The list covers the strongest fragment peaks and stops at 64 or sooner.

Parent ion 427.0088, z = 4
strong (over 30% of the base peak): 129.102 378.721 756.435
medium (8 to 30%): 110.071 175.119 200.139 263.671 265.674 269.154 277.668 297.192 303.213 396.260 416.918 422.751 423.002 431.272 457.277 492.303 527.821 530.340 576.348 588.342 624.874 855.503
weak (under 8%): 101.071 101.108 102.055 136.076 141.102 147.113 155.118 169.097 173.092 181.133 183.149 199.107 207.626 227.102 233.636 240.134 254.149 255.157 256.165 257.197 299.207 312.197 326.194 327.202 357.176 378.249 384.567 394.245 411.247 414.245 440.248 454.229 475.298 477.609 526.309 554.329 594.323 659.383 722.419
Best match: KKEAPPAKVPEVQKGV [highly likely]
Modified residues: none
Elemental formula: C77H133N21O22
Theoretical neutral mass: 1703.9934 Da
Protein match: Titin (TTN, Q8WZ42)
Residues: 10291-10306
Protein's organism: Homo sapiens
Order taken from the database: E3-A4, Q13-V16
Ion assignments:
* 129.102 = b2++
* 756.435 = y7
* 378.721 = y7++
* 576.348 = y11++
* 422.751 = parent-NH3++++
* 431.272 = y4
* 277.668 = b5++
* 416.918 = y12+++
* 423.002 = parent-NH3++++ M+1
* 530.340 = y5
* 265.674 = y5++
* 624.874 = y12++
* 269.154 = b5-NH3++
* 200.139 = int. AK
* 457.277 = b4
* 527.821 = y10++
* 855.503 = y8
* 492.303 = y9++
* 588.342 = b11++
* 326.194 = b6++
* 227.102 = int. PE
* 526.309 = y15+++
* 299.207 = int. AKV
* 141.102 = int. AP-CO
* 169.097 = int. AP
* 394.245 = int. PPAK
* 659.383 = y6
* 722.419 = b7
* 475.298 = b9++
* 554.329 = b5
* 414.245 = y4-NH3
* 384.567 = y11+++
* 102.055 = immonium E
* 199.107 = int. PE-CO
* 440.248 = b4-NH3
* 257.197 = b2
* 101.108 = a1
* 101.071 = immonium Q
* 207.626 = y4-NH3++

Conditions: The sample was sourced from Homo sapiens. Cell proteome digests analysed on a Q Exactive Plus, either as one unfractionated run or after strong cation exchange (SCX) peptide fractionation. Acquired with HCD fragmentation.